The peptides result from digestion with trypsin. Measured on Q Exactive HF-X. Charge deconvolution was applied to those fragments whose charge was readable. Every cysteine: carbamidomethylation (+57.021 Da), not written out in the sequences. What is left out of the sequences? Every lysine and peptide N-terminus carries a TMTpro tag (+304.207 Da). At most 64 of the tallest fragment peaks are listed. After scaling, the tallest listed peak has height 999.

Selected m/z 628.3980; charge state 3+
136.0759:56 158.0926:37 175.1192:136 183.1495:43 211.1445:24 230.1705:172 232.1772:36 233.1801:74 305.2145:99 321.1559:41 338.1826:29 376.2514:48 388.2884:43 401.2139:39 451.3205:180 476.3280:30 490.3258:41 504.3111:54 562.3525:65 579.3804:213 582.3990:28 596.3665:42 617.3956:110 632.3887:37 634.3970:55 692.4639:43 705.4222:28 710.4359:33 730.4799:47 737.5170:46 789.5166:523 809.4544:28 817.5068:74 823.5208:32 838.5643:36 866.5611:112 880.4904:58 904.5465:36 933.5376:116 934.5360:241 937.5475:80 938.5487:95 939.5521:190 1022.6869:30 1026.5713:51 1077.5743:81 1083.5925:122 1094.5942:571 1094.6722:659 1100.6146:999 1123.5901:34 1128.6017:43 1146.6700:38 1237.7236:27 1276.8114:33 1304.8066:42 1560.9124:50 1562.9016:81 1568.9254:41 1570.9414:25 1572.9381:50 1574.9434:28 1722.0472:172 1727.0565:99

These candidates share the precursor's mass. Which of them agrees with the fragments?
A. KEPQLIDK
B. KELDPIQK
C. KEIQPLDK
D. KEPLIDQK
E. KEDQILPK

Answer B: KELDPIQK. Matches among the b and y ions: 4 for A, 12 for B, 6 for C, 6 for D and 4 for E.

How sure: very strong, 99%
Peak assignments: tag ion at 305.2145, y1 at 451.3205, b3 2+ at 490.3258, y2-NH3 at 562.3525, y2 at 579.3804, b5 2+ at 596.3665, y3 at 692.4639, b1 at 737.5170, y4 at 789.5166, a2 at 838.5643, b2 at 866.5611, y5 at 904.5465, b4 at 1094.6722, y7 at 1146.6700, a6 at 1276.8114, b6 at 1304.8066